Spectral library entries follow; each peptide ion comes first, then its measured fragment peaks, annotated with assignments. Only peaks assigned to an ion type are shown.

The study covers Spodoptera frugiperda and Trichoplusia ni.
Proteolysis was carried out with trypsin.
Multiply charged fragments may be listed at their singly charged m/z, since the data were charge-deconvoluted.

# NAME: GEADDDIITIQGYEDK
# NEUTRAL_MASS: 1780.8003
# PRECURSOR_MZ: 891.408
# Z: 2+
m/z (Th), I(rel), label
129.102, 183, y1-H2O+
136.076, 523, immonium Y
147.113, 284, y1+
159.076, 429, a2+
187.071, 1000, b2+
258.108, 206, b3+
262.140, 359, y2+
302.098, 214, internal-ADD
344.142, 173, internal-DDI
346.088, 249, internal-DDD
373.173, 211, y3-H2O+
417.125, 345, internal-ADDD
554.243, 216, y4+
611.266, 600, y5+
722.298, 458, y6-NH3+
739.325, 336, y6+
852.409, 290, y7+
953.456, 718, y8+
1066.540, 621, y9+
Chance of being right: 0.99